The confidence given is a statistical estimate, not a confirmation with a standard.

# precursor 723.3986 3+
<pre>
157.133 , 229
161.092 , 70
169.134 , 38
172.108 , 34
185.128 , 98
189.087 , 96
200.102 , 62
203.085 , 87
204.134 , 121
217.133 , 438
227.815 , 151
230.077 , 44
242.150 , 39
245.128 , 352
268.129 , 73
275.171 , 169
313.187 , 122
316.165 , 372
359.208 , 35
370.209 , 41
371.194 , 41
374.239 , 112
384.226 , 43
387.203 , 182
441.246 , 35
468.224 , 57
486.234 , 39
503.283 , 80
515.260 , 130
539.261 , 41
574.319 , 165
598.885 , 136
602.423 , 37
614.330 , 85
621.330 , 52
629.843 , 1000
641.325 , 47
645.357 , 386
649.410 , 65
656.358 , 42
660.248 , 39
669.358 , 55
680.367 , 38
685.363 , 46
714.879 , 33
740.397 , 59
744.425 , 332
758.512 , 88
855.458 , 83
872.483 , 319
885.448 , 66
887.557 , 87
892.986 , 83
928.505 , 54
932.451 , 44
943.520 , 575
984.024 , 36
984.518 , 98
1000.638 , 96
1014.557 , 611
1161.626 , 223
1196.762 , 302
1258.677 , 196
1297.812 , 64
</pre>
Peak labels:
602.423 → y5
758.512 → y7 +GV
887.557 → y8 +E
1000.638 → y9 +L
1196.762 → y11 +PV
598.885 → y11^2
1297.812 → y12 +T
649.410 → y12^2
892.986 → y17^2
928.505 → y18^2 +A
185.128 → b2 +AI
313.187 → b3 +Q
384.226 → b4 +A
441.246 → b5 +G
984.024 → y19-NH3^2
157.133 → a2
Possible peptides:
1. AIQAGGDEETPVLEGVKLTLK (confident)
Modifications: none
Monoisotopic mass: 2167.1736 Da
Intensity explained: 17%
Backbone bonds with an ion: 10 of 20
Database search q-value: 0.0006
Measured neutral mass: 2167.174 Da
Probable second peptide in the scan: STPFAAQVAAEVAGK, 2+, precursor 723.88. Ions: b2 189.087, y2 204.134, y3 275.171, y4 374.239, y5 503.283, y6 574.319, y7 645.357, y8 744.425, y9 872.483, y10 943.520, y11 1014.557, y12 1161.626, y13 1258.677

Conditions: The sample was digested using trypsin. Source instrument: Orbitrap Exploris 240.